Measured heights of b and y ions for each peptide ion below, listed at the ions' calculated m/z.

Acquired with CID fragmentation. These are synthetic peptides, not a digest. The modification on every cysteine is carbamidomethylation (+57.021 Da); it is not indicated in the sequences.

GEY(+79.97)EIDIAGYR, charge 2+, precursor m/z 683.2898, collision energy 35
338.182[6] y2
347.680[1] y6 2+
395.204[46] y3
430.101[19] b3
466.241[100] y4
559.144[27] b4
579.325[32] y5
590.258[13] y9 2+
654.779[18] y10 2+
672.228[26] b5
694.352[76] y6
787.255[21] b6
807.436[26] y7
900.339[50] b7
936.479[22] y8
971.376[28] b8
1028.397[5] b9
1179.508[17] y9
1191.461[11] b10

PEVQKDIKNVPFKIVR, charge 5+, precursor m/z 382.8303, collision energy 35
194.139[2] y3 2+
227.103[2] b2
253.834[1] y6 3+
274.187[3] y2
326.171[1] b3
331.721[1] y5 2+
349.179[37] b6 2+
387.271[2] y3
405.721[100] b7 2+
429.782[2] y7 2+
443.606[3] y11 3+
454.230[2] b4
469.769[2] b8 2+
486.803[7] y8 2+
508.624[4] b13 3+
515.366[4] y4
550.851[5] y9 2+
662.435[1] y5
698.385[1] b12 2+
759.488[1] y6

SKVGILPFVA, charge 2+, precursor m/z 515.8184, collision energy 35
189.123[5] y2
216.134[10] b2
315.203[3] b3
336.192[2] y3
372.224[2] b4
421.760[9] b8 2+
433.245[44] y4
471.295[100] b9 2+
472.302[64] y9 2+
485.308[83] b5
546.329[71] y5
598.392[51] b6
659.413[2] y6
695.445[3] b7
716.434[5] y7
815.503[24] y8
842.513[26] b8
941.582[7] b9

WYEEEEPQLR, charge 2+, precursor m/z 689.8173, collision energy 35
288.203[4] y2
350.150[20] b2
416.262[3] y3
479.193[13] b3
513.314[100] y4
515.246[2] y8 2+
596.778[5] y9 2+
608.235[11] b4
642.357[45] y5
737.278[12] b5
771.400[26] y6
866.320[26] b6
900.442[38] y7
1029.485[82] y8
1091.432[3] b8
1192.548[6] y9
1204.516[6] b9

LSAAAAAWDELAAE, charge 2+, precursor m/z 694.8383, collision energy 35
201.123[2] b2
219.098[14] y2
272.160[2] b3
290.135[6] y3
343.198[6] b4
403.219[6] y4
414.235[11] b5
485.272[32] b6
532.261[10] y5
556.309[57] b7
647.288[100] y6
742.388[87] b8
833.368[83] y7
857.415[10] b9
904.405[73] y8
975.442[27] y9
986.458[11] b10
1046.479[12] y10
1099.542[22] b11
1117.516[4] y11
1170.579[62] b12
1188.553[2] y12
1241.616[45] b13

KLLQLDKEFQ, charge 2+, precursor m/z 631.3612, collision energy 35
242.186[30] b2
294.145[33] y2
298.710[3] b5 2+
333.658[3] y5 2+
355.270[20] b3
356.224[10] b6 2+
390.200[7] y6 2+
423.187[7] y3
454.230[7] y7 2+
483.329[33] b4
484.792[33] b8 2+
510.772[3] y8 2+
551.282[100] y4
558.327[77] b9 2+
567.314[37] y9 2+
596.413[63] b5
666.309[40] y5
711.440[37] b6
779.393[50] y6
839.535[33] b7
907.452[30] y7
968.578[37] b8
1020.536[67] y8
1115.646[70] b9
1133.620[43] y9

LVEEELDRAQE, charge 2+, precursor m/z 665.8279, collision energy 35
213.160[10] b2
276.119[1] y2
342.202[9] b3
366.188[2] y6 2+
430.709[2] y7 2+
471.245[13] b4
492.753[16] b8 2+
495.230[3] y8 2+
503.257[45] y4
528.272[7] b9 2+
559.752[43] y9 2+
592.301[20] b10 2+
600.288[40] b5
609.286[23] y10 2+
618.284[100] y5
713.372[35] b6
731.368[66] y6
828.399[26] b7
860.411[38] y7
984.500[4] b8
989.453[39] y8
1055.537[3] b9
1118.496[64] y9
1183.595[3] b10
1217.564[1] y10